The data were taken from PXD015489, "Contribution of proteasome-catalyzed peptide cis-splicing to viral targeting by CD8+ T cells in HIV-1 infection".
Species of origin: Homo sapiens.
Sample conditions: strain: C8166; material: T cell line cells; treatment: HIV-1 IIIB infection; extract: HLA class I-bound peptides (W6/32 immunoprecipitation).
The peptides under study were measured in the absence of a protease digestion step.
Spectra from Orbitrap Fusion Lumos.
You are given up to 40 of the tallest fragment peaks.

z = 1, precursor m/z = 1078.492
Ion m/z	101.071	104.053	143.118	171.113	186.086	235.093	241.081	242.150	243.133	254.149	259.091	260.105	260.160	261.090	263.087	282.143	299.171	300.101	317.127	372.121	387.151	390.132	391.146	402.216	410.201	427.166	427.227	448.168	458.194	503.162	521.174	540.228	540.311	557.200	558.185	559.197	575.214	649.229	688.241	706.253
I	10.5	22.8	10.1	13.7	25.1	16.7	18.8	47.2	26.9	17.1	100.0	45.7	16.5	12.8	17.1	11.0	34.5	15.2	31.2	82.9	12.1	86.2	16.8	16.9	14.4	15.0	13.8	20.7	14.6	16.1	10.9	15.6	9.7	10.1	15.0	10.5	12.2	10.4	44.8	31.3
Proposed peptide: EEMMQGIQI [99%]
Elemental formula: C44H75N11O16S2
Calculated monoisotopic mass: 1077.4835 Da
Share of listed intensity explained: 53%
Bond coverage: 6 of 8
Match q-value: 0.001
Source protein: Kinesin-like protein KIF14 (KIF14, Q15058)
Position in protein: 952-960
Species: Homo sapiens
Labelled peaks:
- y2, 260.160
- b2, 259.091
- b3, 390.132
- b4, 521.174
- b5, 649.229
- b6, 706.253
- y2-H2O, 242.150
- b4-H2O, 503.162
- b6-H2O, 688.241
- internal QGI, 299.171
- internal MQG, 317.127
- internal MMQ, 391.146
- internal QGIQ, 427.227
- internal MMQG, 448.168
- imm(Q), 101.071
- imm(M), 104.053